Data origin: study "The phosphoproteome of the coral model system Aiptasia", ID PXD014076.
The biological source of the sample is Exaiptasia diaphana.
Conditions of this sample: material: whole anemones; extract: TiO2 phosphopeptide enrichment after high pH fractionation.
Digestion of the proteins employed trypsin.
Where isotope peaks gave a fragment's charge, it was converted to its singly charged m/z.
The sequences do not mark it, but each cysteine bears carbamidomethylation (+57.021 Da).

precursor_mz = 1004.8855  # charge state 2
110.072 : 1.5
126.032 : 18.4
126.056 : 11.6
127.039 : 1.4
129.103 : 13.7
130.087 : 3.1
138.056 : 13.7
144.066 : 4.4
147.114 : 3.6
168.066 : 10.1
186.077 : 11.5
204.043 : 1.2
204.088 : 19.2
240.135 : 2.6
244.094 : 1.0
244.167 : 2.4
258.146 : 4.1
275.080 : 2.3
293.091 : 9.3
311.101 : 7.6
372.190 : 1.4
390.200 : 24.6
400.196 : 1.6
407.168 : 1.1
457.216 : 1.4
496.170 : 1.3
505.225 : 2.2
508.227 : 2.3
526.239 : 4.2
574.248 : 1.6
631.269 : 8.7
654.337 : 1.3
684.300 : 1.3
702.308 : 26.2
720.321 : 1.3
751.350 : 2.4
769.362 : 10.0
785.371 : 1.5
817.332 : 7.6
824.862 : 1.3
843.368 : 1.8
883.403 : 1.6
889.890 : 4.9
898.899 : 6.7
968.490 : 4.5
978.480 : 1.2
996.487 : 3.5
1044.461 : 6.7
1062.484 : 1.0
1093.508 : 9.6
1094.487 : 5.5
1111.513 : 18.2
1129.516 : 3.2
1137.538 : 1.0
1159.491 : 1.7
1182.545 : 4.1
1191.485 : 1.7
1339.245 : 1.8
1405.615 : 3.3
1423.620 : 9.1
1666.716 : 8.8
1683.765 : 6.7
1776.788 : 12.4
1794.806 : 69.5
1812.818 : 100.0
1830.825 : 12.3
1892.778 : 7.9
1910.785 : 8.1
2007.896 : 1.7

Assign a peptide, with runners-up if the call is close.
ENRGS[+79.9663]KDNIDAGS[+79.9663]DGGEK (99%)

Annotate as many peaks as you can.
y1-H2O (129.103), y1-NH3 (130.087), y1 (147.114), b2 (244.094), y2-H2O (258.146), y4-H2O (372.190), y4 (390.200), b3 (400.196), b4 (457.216), y5 (505.225), b5-H3PO4 (526.239), y6-H3PO4 (574.248), y7-H3PO4 (631.269), b6-H3PO4 (654.337), y8-H3PO4 (702.308), b7-H3PO4 (769.362), y9-H3PO4 (817.332), b8-H3PO4 (883.403), b9-H3PO4 (996.487), y11-H3PO4 (1044.461), b10-H3PO4 (1111.513), y12-H3PO4 (1159.491), b11-H3PO4 (1182.545), b10-H2O (1191.485)